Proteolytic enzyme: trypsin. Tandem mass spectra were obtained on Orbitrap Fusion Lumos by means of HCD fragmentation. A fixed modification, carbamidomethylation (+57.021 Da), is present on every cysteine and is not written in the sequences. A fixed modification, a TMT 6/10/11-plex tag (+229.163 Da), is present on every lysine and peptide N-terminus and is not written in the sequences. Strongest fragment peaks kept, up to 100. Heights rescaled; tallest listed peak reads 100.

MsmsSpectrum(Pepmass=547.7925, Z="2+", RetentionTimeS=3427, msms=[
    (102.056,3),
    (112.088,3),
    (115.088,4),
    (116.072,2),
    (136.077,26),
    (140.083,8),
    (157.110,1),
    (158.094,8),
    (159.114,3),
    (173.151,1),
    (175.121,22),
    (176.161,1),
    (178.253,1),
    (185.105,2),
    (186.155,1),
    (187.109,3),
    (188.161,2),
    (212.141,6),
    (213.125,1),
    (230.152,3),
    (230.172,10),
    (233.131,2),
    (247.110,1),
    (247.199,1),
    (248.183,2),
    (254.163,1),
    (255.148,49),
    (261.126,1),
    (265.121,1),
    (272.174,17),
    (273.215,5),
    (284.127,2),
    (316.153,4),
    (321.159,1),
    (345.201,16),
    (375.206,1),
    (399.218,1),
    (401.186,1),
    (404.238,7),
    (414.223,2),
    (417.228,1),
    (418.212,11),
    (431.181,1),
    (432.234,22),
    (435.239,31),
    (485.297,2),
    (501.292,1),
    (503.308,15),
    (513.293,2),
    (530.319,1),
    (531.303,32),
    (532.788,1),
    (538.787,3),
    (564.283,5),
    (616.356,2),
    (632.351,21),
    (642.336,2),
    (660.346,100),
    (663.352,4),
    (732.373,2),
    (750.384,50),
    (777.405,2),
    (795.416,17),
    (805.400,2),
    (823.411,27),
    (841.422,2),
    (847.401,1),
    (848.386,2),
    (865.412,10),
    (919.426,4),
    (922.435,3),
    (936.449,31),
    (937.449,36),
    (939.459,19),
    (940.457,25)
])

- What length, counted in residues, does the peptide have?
  A total of 7 residues.

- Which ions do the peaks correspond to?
  175.12: y1+ +R, 272.17: y2+ +P, 435.24: y3+ +Y, 564.28: y4+ +E, 663.35: y5+ +V, 750.38: y6+ +S, 345.20: b1+ +D, 432.23: b2+ +S, 531.30: b3+ +V, 660.35: b4+ +E, 823.41: b5+ +Y, 157.11: y1-H2O+, 158.09: y1-NH3+, 254.16: y2-H2O+, 255.15: y2-NH3+, 417.23: y3-H2O+, 418.21: y3-NH3+, 732.37: y6-H2O+, 414.22: b2-H2O+, 513.29: b3-H2O+, 642.34: b4-H2O+, 805.40: b5-H2O+, 404.24: a2+, 503.31: a3+, 632.35: a4+, 795.42: a5+, 538.79: p-H2O++, 159.11: int(SV-CO), 187.11: int(SV), 233.13: int(YP-CO), 261.13: int(YP), 316.15: int(SVE), 102.06: E immonium, 112.09: R-NH3 immonium, 136.08: Y immonium, 230.17: tag ion

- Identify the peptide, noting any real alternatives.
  {"DSVEYPR": "99%"}

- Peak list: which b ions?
  b1, b2, b3, b4 and b5.

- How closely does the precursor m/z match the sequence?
  +8.9 ppm, based on a calculated m/z of 547.7876.

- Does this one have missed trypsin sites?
  No, none.